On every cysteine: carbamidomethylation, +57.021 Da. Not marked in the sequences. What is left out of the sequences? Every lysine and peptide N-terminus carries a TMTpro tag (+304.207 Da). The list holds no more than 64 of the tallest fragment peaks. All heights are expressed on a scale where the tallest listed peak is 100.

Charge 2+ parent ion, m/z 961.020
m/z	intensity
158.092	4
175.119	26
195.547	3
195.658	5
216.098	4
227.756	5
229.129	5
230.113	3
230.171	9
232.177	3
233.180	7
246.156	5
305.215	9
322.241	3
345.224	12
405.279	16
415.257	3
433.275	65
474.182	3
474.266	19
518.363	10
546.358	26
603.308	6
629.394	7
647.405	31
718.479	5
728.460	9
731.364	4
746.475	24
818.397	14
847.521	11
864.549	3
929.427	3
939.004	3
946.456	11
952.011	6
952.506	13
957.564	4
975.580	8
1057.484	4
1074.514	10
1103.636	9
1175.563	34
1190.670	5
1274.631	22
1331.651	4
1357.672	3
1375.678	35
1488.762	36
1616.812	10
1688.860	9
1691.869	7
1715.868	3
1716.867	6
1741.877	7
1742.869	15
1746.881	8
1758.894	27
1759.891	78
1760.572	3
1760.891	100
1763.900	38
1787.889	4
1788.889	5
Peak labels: y1+ +R = 175.119; y2+ +A = 246.156; y3+ +V = 345.224; y4+ +E = 474.266; y5+ +E = 603.308; y6+ +Q = 731.364; y7+ +S = 818.397; y8+ +Q = 946.456; y9+ +Q = 1074.514; y10+ +T = 1175.563; y11+ +V = 1274.631; y12+ +T = 1375.678; y13+ +L = 1488.762; b1+ +Q = 433.275; b2+ +L = 546.358; b3+ +T = 647.405; b4+ +V = 746.475; b5+ +T = 847.521; b6+ +Q = 975.580; b7+ +Q = 1103.636; b8+ +S = 1190.670; y1-NH3+ = 158.092; y2-NH3+ = 229.129; y8-NH3+ = 929.427; y9-NH3+ = 1057.484; y12-H2O+ = 1357.672; b3-H2O+ = 629.394; b4-H2O+ = 728.460; b6-H2O+ = 957.564; a1+ = 405.279; a2+ = 518.363; a4+ = 718.479; precursor-H2O++ = 952.011; precursor-NH3++ = 952.506; int(QS) = 216.098; int(TQ) = 230.113; int(LTVT) = 415.257; int(SQEE) = 474.182; intact tag = 305.215
Top hit: QLTVTQQSQEEVAR (prob. 99%)
PTMs: only the fixed ones | Formula: C74[13C]7H138N22[15N]2O29 | Calculated monoisotopic mass: 1920.0237 Da | Explained intensity: 59% | Precursor neutral mass: 1920.025 Da | Order not shown by the fragments: none

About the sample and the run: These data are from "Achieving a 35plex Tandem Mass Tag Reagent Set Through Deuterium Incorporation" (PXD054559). Sample: Homo sapiens. The sample: material: cells. Protease used: trypsin. Fragmentation mode: HCD.